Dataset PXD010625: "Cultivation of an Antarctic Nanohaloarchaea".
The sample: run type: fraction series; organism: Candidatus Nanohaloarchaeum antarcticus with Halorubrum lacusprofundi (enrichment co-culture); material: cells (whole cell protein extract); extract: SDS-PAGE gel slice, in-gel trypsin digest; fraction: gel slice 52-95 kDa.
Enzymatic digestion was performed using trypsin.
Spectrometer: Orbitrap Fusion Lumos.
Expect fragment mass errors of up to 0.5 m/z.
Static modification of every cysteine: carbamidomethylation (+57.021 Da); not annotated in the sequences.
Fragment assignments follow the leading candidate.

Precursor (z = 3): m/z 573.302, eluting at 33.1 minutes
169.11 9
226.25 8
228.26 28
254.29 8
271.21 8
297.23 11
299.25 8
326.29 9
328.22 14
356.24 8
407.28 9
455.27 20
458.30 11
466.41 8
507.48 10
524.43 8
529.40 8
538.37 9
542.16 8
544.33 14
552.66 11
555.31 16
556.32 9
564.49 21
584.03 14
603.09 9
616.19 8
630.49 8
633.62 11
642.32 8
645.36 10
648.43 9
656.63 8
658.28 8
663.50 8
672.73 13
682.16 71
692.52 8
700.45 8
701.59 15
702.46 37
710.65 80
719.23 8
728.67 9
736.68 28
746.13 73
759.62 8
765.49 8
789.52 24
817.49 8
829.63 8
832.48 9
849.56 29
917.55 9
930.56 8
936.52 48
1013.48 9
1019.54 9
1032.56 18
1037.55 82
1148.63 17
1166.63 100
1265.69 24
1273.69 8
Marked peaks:
- 407.28: y3+ +FIK
- 544.33: y4+ +H
- 645.36: y5+ +T
- 702.46: y6+ +G
- 849.56: y7+ +F
- 936.52: y8+ +S
- 1037.55: y9+ +T
- 1166.63: y10+ +E
- 584.03: y10++
- 1265.69: y11+ +V
- 633.62: y11++
- 682.16: y12++ +P
- 455.27: y12+++
- 710.65: y13++ +G
- 746.13: y14++ +A
- 228.26: b3+ +GGI
- 299.25: b4+ +A
- 356.24: b5+ +G
- 656.63: b14++
- 832.48: y7-NH3+
- 1019.54: y9-H2O+
- 1148.63: y10-H2O+
- 701.59: y13-H2O++
- 663.50: b8-H2O+
- 271.21: a4+
- 328.22: a5+
Best candidate: GGIAGPVETSFGTHFIK (99%)
Calculated monoisotopic mass: 1716.8835 Da
Matched intensity: 65%
Bonds covered: 12 of 16
Observed mass: 1716.884 Da
Order not shown by the fragments: G1-I3, F15-K17